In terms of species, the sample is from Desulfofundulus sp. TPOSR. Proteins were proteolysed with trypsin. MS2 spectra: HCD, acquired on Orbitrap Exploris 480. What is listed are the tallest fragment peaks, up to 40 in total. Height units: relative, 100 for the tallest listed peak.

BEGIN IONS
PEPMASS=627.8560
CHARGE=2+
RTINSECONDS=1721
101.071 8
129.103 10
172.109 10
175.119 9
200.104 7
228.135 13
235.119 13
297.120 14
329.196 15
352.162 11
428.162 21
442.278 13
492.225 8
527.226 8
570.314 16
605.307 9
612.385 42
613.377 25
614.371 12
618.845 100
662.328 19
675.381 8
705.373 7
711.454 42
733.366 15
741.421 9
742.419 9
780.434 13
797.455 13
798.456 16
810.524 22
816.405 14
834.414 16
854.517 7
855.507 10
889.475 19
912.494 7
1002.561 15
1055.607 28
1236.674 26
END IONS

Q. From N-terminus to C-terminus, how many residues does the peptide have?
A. The peptide has 13 residues.

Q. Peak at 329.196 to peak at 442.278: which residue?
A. Taking the difference yields 113.082, in agreement with leucine or isoleucine (L/I), residue mass 113.084.

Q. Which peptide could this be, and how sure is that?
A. QAGGMVVGILPGR (firm, 99%)

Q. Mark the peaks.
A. 618.845 (p-H2O++), 711.454 (y(7)+), 612.385 (y(6)+), 1055.607 (y(11)+), 810.524 (y(8)+), 428.162 (b(5)-NH3+), 329.196 (y(3)+), 297.120 (b(4)-NH3+), 442.278 (y(4)+), 172.109 (a(2)+), 175.119 (y(1)+), 101.071 (a(1)+), 527.226 (b(6)-NH3+), 200.104 (b(2)+)
Likely interfering peptide: RGDYLGATVQVIPHITNEIKER (4+, m/z 628.10): 492.225 (b(4)+), 605.307 (b(5)+), 662.328 (b(6)+), 733.366 (b(7)+), 834.414 (b(8)+), 889.475 (y(7)+), 1002.561 (y(8)+), 1236.674 (y(10)+)